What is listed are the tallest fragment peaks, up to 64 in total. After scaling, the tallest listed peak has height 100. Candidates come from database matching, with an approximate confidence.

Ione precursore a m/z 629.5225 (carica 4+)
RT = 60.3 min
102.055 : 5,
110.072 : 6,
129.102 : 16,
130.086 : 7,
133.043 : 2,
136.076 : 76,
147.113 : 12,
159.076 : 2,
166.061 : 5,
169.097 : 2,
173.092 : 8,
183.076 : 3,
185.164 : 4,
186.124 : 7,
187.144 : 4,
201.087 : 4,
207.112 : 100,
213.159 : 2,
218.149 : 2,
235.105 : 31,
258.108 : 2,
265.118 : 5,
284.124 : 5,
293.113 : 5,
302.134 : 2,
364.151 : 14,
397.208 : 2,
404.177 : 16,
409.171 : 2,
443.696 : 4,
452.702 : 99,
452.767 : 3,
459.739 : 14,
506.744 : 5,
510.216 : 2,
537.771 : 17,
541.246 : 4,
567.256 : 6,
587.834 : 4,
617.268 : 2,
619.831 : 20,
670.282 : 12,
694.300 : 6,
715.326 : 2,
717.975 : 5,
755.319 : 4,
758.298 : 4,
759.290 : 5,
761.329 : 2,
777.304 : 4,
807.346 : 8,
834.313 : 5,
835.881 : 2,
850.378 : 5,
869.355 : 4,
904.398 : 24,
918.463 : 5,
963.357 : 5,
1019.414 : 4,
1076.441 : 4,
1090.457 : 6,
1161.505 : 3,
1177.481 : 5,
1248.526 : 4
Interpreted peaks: 147.113 (y1 +K) | 218.149 (y2 +A) | 541.246 (y4 +C[+57.0215]Y) | 670.282 (y5 +E) | 807.346 (y6 +H) | 404.177 (y6²⁺) | 904.398 (y7 +P) | 452.702 (y7²⁺) | 302.134 (y7³⁺) | 1019.414 (y8 +D) | 510.216 (y8²⁺) | 1090.457 (y9 +A) | 1161.505 (y10 +A) | 869.355 (y14²⁺) | 694.300 (y17³⁺ +TLE) | 717.975 (y18³⁺ +A) | 235.105 (b2 +AY) | 364.151 (b3 +E) | 129.102 (y1-H2O) | 130.086 (y1-NH3) | 443.696 (y7-H2O²⁺) | 207.112 (a2) | 173.092 (internal AT) | 183.076 (internal EA-H2O) | 201.087 (internal EA) | 258.108 (internal AAD) | 265.118 (internal YE-CO) | 284.124 (internal ADP) | 293.113 (internal YE) | 102.055 (immonium E) | 110.072 (immonium H) | 133.043 (immonium C(cam)) | 136.076 (immonium Y)
Sequence: AYEATLEK[+57.0215]C[+57.0215]C[+57.0215]AAADPHEC[+57.0215]YAK
How sure: more likely than not

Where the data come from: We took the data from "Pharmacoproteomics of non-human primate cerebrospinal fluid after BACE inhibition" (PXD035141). Organism of origin: Macaca mulatta. Experimental condition: material: cerebrospinal fluid. Enzymatic digestion was performed using trypsin. Setup: Q Exactive, HCD.